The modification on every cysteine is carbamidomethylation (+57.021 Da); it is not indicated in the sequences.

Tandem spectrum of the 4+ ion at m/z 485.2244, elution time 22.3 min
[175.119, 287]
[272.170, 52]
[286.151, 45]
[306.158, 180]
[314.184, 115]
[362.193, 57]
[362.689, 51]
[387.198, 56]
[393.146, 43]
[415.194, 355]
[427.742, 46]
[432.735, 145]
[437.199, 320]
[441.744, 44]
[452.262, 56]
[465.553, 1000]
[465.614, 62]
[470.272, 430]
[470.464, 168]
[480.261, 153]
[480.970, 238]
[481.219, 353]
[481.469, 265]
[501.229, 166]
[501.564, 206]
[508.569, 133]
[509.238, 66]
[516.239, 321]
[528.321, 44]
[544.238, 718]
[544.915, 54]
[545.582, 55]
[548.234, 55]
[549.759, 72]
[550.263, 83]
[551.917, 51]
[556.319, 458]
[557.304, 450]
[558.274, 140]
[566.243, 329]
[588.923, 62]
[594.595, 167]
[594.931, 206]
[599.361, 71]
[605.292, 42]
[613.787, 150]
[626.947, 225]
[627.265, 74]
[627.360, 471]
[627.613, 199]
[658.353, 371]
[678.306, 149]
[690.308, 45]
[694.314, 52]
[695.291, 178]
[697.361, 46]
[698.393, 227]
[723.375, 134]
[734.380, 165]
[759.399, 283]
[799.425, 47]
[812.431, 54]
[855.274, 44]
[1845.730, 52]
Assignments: 175.12 = y1; 306.16 = y2; 437.20 = y3; 566.24 = y4; 695.29 = y5; 465.55 = y10(3+); 508.57 = y11(3+); 594.60 = y13(3+); 286.15 = b2; 415.19 = b3; 544.24 = b4; 558.27 = b8(2+); 501.23 = b11(3+); 544.92 = b12(3+); 548.23 = y4-H2O; 549.76 = b8-NH3(2+); 613.79 = b9-NH3(2+); 678.31 = b10-NH3(2+); 387.20 = a3; 516.24 = a4; 480.97 = prec-NH3(4+); 481.22 = prec-NH3(4+)+i; 481.47 = prec-NH3(4+)+2i; 501.56 = b11(3+)+i; 550.26 = b8-NH3(2+)+i; 594.93 = y13(3+)+i
Peptide: REEEMRRQQEEMMR - 99%
Modifications: none
Elemental formula: C74H128N28O27S3
Monoisotopic mass: 1936.8666 Da
Error: +1.0 ppm
Protein: Non-POU domain-containing octamer-binding protein (NONO, Q15233)
Location: 351-364
Organism: Homo sapiens

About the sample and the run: Origin (species): Homo sapiens. Experimental condition: strain: U2OS; extract: His10-SUMO-2 conjugate purification (denaturing). The proteins had been digested by trypsin. For these spectra the fragmentation method was HCD.